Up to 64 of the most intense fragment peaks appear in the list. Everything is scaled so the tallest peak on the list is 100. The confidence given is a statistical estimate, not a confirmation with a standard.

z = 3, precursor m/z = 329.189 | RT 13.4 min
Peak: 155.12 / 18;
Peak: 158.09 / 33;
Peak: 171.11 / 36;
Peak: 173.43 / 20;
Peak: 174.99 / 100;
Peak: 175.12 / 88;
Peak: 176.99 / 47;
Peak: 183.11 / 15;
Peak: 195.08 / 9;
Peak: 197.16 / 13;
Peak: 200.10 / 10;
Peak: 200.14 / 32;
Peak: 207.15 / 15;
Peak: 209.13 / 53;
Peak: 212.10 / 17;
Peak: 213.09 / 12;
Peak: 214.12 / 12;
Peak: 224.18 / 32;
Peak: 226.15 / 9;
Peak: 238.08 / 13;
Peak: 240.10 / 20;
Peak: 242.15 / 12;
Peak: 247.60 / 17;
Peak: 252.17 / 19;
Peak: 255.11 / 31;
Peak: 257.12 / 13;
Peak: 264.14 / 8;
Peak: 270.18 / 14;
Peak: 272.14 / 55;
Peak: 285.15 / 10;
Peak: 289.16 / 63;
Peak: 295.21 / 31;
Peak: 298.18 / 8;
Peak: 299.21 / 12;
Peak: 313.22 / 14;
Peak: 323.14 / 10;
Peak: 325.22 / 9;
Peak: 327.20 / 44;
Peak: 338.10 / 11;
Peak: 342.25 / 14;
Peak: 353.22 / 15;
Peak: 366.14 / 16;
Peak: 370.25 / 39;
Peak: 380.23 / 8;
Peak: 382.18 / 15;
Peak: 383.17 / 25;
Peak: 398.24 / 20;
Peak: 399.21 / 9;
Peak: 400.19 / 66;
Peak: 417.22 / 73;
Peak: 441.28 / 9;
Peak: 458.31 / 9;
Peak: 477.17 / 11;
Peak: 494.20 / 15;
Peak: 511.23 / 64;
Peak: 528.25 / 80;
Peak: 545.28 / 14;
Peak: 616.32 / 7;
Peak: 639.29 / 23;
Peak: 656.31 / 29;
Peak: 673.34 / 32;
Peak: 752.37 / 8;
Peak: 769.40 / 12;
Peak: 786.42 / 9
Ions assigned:
y1 +R 175.12
y2 +N 289.16
y3 +Q 417.22
y4 +Q 545.28
y5 +A 616.32
y6 +G 673.34
y7 +L 786.42
b2 +AK 200.14
b3 +L 313.22
b4 +G 370.25
b5 +A 441.28
y1-NH3 158.09
y2-NH3 272.14
y3-H2O 399.21
y3-NH3 400.19
y4-NH3 528.25
y6-NH3 656.31
y7-NH3 769.40
b2-NH3 183.11
b3-H2O 295.21
b4-NH3 353.22
a4 342.25
internal-LG 171.11
internal-AQ 200.10
internal-LGA 242.15
internal-QQ 257.12
internal-KLG 299.21
Possible peptides:
  AKLGAQQNR | very strong, 99%
Modifications: none
Molecular formula: C40H72N16O13
Monoisotopic mass: 984.5465 Da

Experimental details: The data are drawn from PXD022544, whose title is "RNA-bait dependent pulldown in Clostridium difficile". Derived from Clostridioides difficile 630. RNA-binding proteins of Clostridium difficile strain 630 were captured from cell lysate with biotinylated bait RNAs on streptavidin beads and identified by mass spectrometry. Digestion protease: trypsin. Instrument = Orbitrap Fusion; fragmentation = HCD.